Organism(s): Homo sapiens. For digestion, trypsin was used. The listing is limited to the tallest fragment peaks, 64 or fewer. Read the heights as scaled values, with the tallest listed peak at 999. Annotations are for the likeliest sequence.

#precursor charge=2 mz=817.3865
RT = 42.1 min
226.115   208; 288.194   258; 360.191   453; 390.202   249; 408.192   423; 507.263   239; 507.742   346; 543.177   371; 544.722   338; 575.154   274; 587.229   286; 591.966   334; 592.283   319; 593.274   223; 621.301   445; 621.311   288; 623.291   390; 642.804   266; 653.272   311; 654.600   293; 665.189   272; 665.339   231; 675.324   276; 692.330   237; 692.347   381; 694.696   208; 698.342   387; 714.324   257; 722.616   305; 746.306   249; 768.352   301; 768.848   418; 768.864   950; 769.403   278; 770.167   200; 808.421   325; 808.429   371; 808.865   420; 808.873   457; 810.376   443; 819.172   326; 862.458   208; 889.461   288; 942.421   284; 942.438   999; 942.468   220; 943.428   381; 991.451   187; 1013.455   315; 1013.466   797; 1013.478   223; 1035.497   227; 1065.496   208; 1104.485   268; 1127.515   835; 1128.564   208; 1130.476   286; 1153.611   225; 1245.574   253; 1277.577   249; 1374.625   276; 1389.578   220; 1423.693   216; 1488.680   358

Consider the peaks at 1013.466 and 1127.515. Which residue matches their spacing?
Gap of 114.049 observed, consistent with residue mass 114.043 for asparagine (N).

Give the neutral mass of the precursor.
Multiplying (m/z − 1.00728) by 2 gives a neutral mass of 1632.758 Da.

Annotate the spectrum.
{"390.202": "y3 +ENK", "746.306": "y5 +Y(+79.97)L", "942.438": "y7 +PV", "1013.466": "y8 +A", "1127.515": "y9 +N", "360.191": "b3 +VPY", "507.263": "b4 +F", "621.301": "b5 +N", "692.347": "b6 +A", "675.324": "b6-17", "808.873": "parent-17^2", "408.192": "internal PYF", "593.274": "internal PYFNA"}

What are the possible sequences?
1. VPYFNAPVY(+79.97)LENK (99%)

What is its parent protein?
H/ACA ribonucleoprotein complex subunit 1 (GAR1, Q9NY12), residues 95 to 107.

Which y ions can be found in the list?
y3, y5, y7, y8 and y9.

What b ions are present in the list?
b3, b4, b5 and b6.

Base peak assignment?
You are looking at y7 at m/z 942.438, which corresponds to the last 7 residues (PVYLENK), charge 1+.